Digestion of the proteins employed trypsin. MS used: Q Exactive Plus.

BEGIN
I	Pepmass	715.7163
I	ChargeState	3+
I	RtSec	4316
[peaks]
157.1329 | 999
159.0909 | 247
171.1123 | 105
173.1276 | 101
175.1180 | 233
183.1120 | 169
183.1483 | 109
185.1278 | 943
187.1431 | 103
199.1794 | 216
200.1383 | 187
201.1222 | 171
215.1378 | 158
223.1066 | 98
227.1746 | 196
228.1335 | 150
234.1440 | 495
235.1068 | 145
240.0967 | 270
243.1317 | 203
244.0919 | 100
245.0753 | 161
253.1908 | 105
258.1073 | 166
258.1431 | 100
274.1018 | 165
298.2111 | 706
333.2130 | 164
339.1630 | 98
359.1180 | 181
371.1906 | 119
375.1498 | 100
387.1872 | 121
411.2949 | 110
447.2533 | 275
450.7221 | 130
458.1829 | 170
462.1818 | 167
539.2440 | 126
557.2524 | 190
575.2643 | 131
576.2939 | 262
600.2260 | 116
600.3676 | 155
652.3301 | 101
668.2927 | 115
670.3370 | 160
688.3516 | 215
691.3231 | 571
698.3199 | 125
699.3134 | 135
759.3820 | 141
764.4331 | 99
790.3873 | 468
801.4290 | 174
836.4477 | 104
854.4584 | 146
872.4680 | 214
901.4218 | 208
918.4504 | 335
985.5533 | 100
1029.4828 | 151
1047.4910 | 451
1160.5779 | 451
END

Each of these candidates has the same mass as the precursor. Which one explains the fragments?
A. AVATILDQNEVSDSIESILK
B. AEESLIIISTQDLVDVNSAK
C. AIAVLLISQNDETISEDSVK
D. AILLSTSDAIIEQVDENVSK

Candidate D. b and y ion matches: 2 for A, 0 for B, 2 for C and 15 for D.

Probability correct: 99%
Fragment ions: y2 at 234.1440 | y3 at 333.2130 | y4 at 447.2533 | y5 at 576.2939 | y6 at 691.3231 | y7 at 790.3873 | y8 at 918.4504 | y9 at 1047.4910 | y10 at 1160.5779 | b2 at 185.1278 | b3 at 298.2111 | b4 at 411.2949 | b8 at 801.4290 | b9 at 872.4680 | b10 at 985.5533 | y7-NH3(2+) at 387.1872 | y8-NH3 at 901.4218 | y8-H2O(2+) at 450.7221 | y9-H2O at 1029.4828 | b9-H2O at 854.4584 | a2 at 157.1329 | internal-LS-CO at 173.1276 | internal-LS-H2O at 183.1120 | internal-IL-CO at 199.1794 | internal-QV-CO at 200.1383 | internal-LS at 201.1222 | internal-IE-CO at 215.1378 | internal-IL at 227.1746 | internal-QV at 228.1335 | internal-EQ-H2O at 240.0967 | internal-IE at 243.1317 | internal-EN at 244.0919 | internal-DE at 245.0753 | internal-EQ at 258.1073 | internal-SDA at 274.1018 | internal-DEN at 359.1180 | internal-IEQ at 371.1906 | internal-TSDA at 375.1498 | internal-VDEN at 458.1829